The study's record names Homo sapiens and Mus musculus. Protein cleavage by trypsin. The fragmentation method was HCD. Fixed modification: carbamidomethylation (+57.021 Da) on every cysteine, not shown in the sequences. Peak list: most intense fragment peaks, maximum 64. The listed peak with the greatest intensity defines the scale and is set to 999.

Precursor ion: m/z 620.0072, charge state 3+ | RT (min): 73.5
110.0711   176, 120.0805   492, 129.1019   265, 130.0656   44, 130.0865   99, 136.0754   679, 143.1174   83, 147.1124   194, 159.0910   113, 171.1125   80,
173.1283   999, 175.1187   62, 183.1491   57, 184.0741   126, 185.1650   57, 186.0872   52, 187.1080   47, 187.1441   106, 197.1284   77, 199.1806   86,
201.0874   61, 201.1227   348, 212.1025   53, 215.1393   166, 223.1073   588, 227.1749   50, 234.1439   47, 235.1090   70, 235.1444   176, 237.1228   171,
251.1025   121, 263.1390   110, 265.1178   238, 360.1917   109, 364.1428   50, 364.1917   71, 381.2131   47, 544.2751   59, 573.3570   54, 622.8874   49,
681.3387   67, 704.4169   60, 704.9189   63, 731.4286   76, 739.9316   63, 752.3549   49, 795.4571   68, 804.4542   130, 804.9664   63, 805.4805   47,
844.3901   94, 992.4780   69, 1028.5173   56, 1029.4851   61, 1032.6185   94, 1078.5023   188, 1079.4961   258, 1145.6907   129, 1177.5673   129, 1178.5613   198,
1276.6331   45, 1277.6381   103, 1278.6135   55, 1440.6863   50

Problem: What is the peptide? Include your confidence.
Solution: SYEAYVLNIIRFLEK, confident, 99%

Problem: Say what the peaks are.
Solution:
  120.08 imm. F
  129.10 y1-H2O
  130.07 y2-NH3^2
  130.09 y1-NH3
  136.08 imm. Y
  147.11 y1
  223.11 a2
  251.10 b2
  573.36 y9^2
  622.89 y10^2
  704.42 y11^2
  704.92 y11^2 M+1
  731.43 y12-NH3^2
  739.93 y12^2
  795.46 y13-H2O^2
  804.45 y13^2
  805.48 y6
  1032.62 y8
  1145.69 y9